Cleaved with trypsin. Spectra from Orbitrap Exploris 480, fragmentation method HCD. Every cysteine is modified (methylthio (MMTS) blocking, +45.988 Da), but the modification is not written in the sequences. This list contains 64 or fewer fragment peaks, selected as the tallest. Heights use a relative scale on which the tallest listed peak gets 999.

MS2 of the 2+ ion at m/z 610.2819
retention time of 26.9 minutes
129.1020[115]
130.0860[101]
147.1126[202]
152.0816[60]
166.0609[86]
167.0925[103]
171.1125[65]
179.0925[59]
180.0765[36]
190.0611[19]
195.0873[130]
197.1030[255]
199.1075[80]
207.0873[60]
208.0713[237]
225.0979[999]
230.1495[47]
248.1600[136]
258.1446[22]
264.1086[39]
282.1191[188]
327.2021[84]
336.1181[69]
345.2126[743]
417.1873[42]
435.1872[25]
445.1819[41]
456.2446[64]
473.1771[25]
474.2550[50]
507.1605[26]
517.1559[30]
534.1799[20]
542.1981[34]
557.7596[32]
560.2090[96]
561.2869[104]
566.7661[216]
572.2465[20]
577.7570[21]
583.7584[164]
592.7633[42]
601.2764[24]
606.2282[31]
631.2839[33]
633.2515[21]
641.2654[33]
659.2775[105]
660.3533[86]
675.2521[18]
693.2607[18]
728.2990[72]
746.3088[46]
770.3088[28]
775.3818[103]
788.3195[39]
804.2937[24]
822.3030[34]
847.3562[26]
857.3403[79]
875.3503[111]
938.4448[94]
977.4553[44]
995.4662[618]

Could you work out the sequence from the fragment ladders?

Precursor (2+) at m/z 610.2819: neutral mass 1218.549 Da.

The y series is read from the C-terminus and starts from water plus a proton (19.018):
y1 147.1126: +128.0948 = K
y2 248.1600: +101.0474 = T
y3 345.2126: +97.0526 = P
y4 474.2550: +129.0424 = E
y5 561.2869: +87.0319 = S
y6 660.3533: +99.0664 = V
y7 775.3818: +115.0285 = D
y8 938.4448: +163.0630 = Y
y9 995.4662: +57.0214 = G
From the last y ion up to MH+: 224.09 = maybe H + S; order not shown

The b series is read from the N-terminus and starts from a proton (1.007):
b2 225.0979: +224.0906 = maybe H + S; order not shown
b3 282.1191: +57.0212 = G
b4 445.1819: +163.0628 = Y
b5 560.2090: +115.0271 = D
b6 659.2775: +99.0685 = V
b7 746.3088: +87.0313 = S
b8 875.3503: +129.0415 = E
MH+ less water exceeds the last b ion by 326.20, corresponding to an unresolved gap

Result: {224.0906}GYDVSEPTK, incomplete where a mass is shown.

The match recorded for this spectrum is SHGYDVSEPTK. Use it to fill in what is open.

- SH: calculated 224.091, observed 224.0906
Calculated mass 1218.552 Da; observed 1218.549 Da.

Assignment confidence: 99%
Explained peaks:
m/z 147.1126: y1
m/z 248.1600: y2
m/z 345.2126: y3
m/z 474.2550: y4
m/z 561.2869: y5
m/z 660.3533: y6
m/z 775.3818: y7
m/z 938.4448: y8
m/z 995.4662: y9
m/z 566.7661: y10(2+)
m/z 225.0979: b2
m/z 282.1191: b3
m/z 445.1819: b4
m/z 560.2090: b5
m/z 659.2775: b6
m/z 746.3088: b7
m/z 875.3503: b8
m/z 129.1020: y1-H2O
m/z 130.0860: y1-NH3
m/z 230.1495: y2-H2O
m/z 327.2021: y3-H2O
m/z 456.2446: y4-H2O
m/z 977.4553: y9-H2O
m/z 557.7596: y10-H2O(2+)
m/z 207.0873: b2-H2O
m/z 264.1086: b3-H2O
m/z 542.1981: b5-H2O
m/z 641.2654: b6-H2O
m/z 728.2990: b7-H2O
m/z 857.3403: b8-H2O
m/z 197.1030: a2
m/z 417.1873: a4
m/z 631.2839: a6
m/z 847.3562: a8
m/z 601.2764: parent-H2O(2+)
m/z 167.0925: int. HG-CO
m/z 171.1125: int. PT-CO
m/z 195.0873: int. HG
m/z 199.1075: int. PT
m/z 336.1181: int. GYD
m/z 435.1872: int. GYDV
m/z 473.1771: int. HGYD